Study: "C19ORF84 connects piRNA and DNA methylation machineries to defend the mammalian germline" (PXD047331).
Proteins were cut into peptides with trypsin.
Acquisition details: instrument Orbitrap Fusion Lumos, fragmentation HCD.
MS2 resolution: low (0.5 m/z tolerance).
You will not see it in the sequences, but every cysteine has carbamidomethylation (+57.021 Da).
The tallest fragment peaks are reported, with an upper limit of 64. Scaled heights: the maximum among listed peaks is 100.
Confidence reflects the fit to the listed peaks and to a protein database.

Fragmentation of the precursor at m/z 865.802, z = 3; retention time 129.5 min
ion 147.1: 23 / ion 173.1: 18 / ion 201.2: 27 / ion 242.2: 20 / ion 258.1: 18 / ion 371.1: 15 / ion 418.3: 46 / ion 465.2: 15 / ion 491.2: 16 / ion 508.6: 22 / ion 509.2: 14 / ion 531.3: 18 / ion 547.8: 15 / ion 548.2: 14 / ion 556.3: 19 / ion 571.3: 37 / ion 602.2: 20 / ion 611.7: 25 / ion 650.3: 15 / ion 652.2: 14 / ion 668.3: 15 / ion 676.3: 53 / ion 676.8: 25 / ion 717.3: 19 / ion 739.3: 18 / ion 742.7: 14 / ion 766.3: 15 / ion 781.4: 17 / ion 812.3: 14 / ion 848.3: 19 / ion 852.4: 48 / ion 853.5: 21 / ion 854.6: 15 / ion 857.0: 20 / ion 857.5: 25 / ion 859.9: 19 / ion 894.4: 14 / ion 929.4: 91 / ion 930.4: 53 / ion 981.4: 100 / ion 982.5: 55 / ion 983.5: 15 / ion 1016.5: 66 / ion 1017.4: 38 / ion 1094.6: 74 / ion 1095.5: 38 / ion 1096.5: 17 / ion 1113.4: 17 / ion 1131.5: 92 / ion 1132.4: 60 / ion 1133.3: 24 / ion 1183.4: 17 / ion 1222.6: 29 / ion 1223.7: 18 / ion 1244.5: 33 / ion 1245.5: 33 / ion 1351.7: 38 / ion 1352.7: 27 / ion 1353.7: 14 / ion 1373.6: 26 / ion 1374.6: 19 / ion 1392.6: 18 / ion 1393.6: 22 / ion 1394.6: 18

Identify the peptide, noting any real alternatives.
SLTIRPALELQELDSPDDAIGTIK 0.99

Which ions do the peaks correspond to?
981.4: b9, 1131.5: y11, 929.4: y9, 1094.6: b10, 1016.5: y10, 1132.4: y11 13C, 982.5: b9 13C, 930.4: y9 13C, 676.3: b12(2+), 852.4: b8, 418.3: y4, 1017.4: y10 13C, 1351.7: b12, 1095.5: b10 13C, 571.3: b5, 1244.5: y12, 1222.6: b11, 1352.7: b12 13C, 201.2: b2, 1373.6: y13, 611.7: b11(2+), 147.1: y1, 853.5: b8 13C, 602.2: y6, 1374.6: y13 13C, 859.9: parent-H2O(3+), 717.3: y7, 1223.7: b11 13C, 173.1: a2, 739.3: b7, 531.3: y5, 781.4: b14-H2O(2+), 1113.4: y11-H2O, 491.2: b9(2+), 650.3: b6-H2O, 547.8: b10(2+), 465.2: y9(2+), 668.3: b6

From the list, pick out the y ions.
y1, y4, y5, y6, y7, y9, y10, y11, y12 and y13.

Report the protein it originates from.
Mitogen-activated protein kinase kinase kinase kinase 2 (Map4k2, Q61161), residues 380 to 403.

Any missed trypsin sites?
No, none.

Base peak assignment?
The peak at m/z 981.4 belongs to b9, i.e. the first 9 residues (SLTIRPALE), charge 1+.